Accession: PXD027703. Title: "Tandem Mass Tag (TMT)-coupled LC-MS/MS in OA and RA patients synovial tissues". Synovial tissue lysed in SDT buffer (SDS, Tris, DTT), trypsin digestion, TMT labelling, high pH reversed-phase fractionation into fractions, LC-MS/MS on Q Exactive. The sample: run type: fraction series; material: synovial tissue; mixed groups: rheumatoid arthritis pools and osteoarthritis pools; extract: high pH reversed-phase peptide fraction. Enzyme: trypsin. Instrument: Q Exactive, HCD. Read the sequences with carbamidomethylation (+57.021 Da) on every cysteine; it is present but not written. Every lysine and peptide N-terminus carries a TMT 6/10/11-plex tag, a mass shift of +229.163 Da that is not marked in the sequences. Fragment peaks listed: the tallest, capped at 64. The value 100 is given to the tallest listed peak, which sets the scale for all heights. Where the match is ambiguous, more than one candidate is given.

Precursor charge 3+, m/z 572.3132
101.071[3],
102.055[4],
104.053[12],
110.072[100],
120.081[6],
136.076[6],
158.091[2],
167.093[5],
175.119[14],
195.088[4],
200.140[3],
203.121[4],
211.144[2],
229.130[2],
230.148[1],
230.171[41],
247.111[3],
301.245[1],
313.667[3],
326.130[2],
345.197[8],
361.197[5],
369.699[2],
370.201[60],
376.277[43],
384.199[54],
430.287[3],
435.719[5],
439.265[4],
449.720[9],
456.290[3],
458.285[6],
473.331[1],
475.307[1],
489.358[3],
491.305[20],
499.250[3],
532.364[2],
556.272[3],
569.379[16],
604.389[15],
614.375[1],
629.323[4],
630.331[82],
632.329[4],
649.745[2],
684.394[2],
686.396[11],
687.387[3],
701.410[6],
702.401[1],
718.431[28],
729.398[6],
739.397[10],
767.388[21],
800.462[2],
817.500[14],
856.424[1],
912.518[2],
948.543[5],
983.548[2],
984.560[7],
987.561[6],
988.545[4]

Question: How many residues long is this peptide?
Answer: The peptide has 11 residues.

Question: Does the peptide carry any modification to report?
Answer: No, none.

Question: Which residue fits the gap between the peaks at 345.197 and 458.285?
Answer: The observed gap, 113.088, agrees with the residue mass of leucine or isoleucine (L/I), 113.084.

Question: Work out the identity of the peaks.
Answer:
  104.053 M immonium
  110.072 H immonium
  167.093 int GH-CO
  195.088 int GH
  230.171 cleaved tag
  326.130 int GHM
  345.197 b1
  376.277 y1
  384.199 b5^2+
  430.287 a2
  449.720 b6^2+
  458.285 b2
  491.305 y2
  499.250 b7^2+
  556.272 b8^2+
  604.389 y3
  629.323 y9^2+
  630.331 b4
  701.410 y4-NH3
  718.431 y4
  739.397 a5
  767.388 b5
  800.462 y5-NH3
  817.500 y5
  948.543 y6

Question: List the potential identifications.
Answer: DIDGHMVNLDK (99%)